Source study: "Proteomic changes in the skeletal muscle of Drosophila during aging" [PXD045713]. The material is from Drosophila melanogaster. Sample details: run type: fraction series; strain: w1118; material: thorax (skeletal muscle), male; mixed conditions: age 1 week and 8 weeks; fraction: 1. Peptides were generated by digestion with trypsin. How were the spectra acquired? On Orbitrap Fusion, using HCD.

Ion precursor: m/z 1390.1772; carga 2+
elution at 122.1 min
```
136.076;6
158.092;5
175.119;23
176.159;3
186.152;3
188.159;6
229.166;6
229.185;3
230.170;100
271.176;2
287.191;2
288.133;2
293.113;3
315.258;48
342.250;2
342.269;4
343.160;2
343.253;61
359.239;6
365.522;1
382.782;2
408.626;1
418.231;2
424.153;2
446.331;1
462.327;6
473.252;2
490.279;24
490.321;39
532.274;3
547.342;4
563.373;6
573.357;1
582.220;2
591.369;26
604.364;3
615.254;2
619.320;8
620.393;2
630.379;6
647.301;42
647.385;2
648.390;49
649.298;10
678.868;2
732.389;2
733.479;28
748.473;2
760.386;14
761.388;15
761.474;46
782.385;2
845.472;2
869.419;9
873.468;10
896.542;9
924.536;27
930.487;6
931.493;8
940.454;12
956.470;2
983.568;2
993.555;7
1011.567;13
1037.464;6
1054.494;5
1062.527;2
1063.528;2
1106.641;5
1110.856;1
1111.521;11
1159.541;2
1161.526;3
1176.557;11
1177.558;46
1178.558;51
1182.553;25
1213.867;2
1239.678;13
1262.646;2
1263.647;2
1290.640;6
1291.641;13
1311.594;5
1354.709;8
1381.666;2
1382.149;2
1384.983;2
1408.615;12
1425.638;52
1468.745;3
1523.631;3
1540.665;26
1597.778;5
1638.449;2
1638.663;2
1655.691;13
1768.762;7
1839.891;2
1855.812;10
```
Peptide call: (tmt)-IFTGLYSLDDNEAGNASYEMALR
Estimated probability: 99%
Molecular formula: C119[13C]4H188N29[15N]O41S
Calculated monoisotopic mass: 2778.3374 Da
Precursor error: +0.9 ppm
Explained intensity: 75%
Backbone bonds with an ion: 21 of 22
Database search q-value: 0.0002
Precursor neutral mass: 2778.340 Da
Peak labels:
175.119  y1
359.239  y3
490.279  y4
619.320  y5
782.385  y6
869.419  y7
940.454  y8
1054.494  y9
1111.521  y10
1182.553  y11
1311.594  y12
1425.638  y13
1540.665  y14
1655.691  y15
1768.762  y16
1855.812  y17
343.253  b1
490.321  b2
591.369  b3
648.390  b4
761.474  b5
924.536  b6
1011.567  b7
1239.678  b9
1354.709  b10
1468.745  b11
1597.778  b12
1839.891  b15
158.092  y1-NH3
271.176  y2-NH3
473.252  y4-NH3
1037.464  y9-NH3
647.301  y12-H2O²⁺
1408.615  y13-NH3
1523.631  y14-NH3
1638.663  y15-NH3
573.357  b3-H2O
630.379  b4-H2O
993.555  b7-H2O
1106.641  b8-H2O
315.258  a1
462.327  a2
563.373  a3
620.393  a4
733.479  a5
896.542  a6
983.568  a7
1381.666  precursor-NH3²⁺
293.113  int. YE
424.153  int. YEM
136.076  imm Y
230.170  tag ion